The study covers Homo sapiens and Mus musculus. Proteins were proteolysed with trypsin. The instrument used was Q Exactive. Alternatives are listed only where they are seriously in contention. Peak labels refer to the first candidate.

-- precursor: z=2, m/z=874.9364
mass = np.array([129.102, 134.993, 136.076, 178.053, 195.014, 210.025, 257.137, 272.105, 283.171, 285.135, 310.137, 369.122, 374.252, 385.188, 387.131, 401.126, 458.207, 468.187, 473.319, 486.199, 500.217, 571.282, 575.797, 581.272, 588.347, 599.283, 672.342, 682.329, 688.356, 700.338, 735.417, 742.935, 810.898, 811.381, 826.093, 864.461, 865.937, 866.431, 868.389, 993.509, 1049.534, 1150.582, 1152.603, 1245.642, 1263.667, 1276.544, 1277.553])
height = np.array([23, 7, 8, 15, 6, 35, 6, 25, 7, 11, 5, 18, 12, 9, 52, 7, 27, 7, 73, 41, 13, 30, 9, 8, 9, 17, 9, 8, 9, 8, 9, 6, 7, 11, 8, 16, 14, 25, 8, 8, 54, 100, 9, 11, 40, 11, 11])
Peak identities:
374.25 → y3 +RAK
473.32 → y4 +V
588.35 → y5 +D
735.42 → y6 +F
864.46 → y7 +E
1049.53 → y9 +GQ
1150.58 → y10 +T
575.80 → y10++
1263.67 → y11 +L
272.11 → b2 +C(pyrocam)K
387.13 → b3 +D
486.20 → b4 +V
599.28 → b5 +L
700.34 → b6 +T
581.27 → b10++
1276.54 → b11 +D
129.10 → y1-H2O
1245.64 → y11-H2O
369.12 → b3-H2O
468.19 → b4-H2O
682.33 → b6-H2O
868.39 → b8-NH3
458.21 → a4
672.34 → a6
865.94 → precursor-H2O++
866.43 → precursor-NH3++
1277.55 → b11 isotope
Top hit: C(pyrocam)KDVLTGQEFDVRAK [75%]
Observed mass: 1747.858 Da